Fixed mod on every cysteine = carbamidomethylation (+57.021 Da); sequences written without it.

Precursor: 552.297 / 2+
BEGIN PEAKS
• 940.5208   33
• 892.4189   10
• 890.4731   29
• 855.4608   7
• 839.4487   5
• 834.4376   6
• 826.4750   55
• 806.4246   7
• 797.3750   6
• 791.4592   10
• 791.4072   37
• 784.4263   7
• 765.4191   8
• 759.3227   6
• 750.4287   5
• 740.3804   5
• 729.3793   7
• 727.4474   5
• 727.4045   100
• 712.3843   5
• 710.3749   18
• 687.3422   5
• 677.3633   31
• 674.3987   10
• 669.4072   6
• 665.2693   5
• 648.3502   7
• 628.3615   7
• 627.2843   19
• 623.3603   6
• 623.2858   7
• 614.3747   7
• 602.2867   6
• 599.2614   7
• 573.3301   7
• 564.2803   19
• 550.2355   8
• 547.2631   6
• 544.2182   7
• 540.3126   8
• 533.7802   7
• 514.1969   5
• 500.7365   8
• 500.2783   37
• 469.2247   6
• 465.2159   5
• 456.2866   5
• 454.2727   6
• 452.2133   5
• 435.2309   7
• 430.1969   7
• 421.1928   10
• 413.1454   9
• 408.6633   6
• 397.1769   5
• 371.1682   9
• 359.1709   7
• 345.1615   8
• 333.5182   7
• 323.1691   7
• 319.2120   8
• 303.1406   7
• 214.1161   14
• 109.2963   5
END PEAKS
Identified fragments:
- 564.2803: y4
- 677.3633: y5
- 791.4072: y6
- 890.4731: y7
- 214.1161: b2
- 540.3126: b5
- 500.2783: y4-CH4SO
- 727.4045: y6-CH4SO
- 826.4750: y7-CH4SO
- 940.5208: y8-CH4SO
Ranking:
  VNVNILM[Oxidation]ER (firm)
PTMs: oxidation on M7
Calculated mass: 1102.5805 Da
Intensity explained: 48%
Measured neutral mass: 1102.579 Da

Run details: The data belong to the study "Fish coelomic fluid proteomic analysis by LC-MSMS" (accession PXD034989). Digest: trypsin. For these measurements the instrument was timsTOF Pro.